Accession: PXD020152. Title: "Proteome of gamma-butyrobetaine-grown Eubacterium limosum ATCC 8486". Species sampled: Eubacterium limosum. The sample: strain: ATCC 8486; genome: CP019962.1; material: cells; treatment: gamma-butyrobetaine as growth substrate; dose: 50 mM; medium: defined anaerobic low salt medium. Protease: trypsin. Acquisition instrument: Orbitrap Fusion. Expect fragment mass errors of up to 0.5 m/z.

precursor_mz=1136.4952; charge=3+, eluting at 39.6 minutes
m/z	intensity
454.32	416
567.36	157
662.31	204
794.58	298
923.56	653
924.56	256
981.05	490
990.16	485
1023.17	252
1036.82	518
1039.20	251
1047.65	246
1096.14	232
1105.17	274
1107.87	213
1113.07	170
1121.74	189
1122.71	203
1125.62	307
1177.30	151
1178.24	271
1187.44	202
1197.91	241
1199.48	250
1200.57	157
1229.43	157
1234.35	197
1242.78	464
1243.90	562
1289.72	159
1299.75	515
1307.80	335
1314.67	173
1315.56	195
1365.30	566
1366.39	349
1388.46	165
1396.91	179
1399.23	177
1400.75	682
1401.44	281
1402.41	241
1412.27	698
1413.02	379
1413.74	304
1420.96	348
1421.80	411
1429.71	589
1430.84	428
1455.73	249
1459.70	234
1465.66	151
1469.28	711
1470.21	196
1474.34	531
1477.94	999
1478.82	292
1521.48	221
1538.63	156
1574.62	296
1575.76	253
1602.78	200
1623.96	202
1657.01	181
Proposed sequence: EMAEFAMDNYDRYDNLDDYLENIISYGK, probability 0.99
Mods: none | Molecular formula: C149H215N35O53S2 | Calculated monoisotopic mass: 3406.4646 Da | Mass error: -0.2 ppm
Peak labels:
- y4, 454.32
- y5, 567.36
- y7, 794.58
- y8, 923.56
- y9, 1036.82
- y11, 1314.67
- y12, 1429.71
- y14, 1657.01
- y21++, 1299.75
- y22++, 1365.30
- y23++, 1400.75
- y24++, 1474.34
- y25++, 1538.63
- y26++, 1574.62
- b16++, 990.16
- b17++, 1047.65
- b18++, 1105.17
- b21++, 1307.80
- b23++, 1420.96
- b24++, 1477.94
- b25++, 1521.48
- b26++, 1602.78
- b12-H2O, 1455.73
- b16-H2O++, 981.05
- b18-H2O++, 1096.14
- b23-H2O++, 1412.27
- y8 isotope, 924.56
- y12 isotope, 1430.84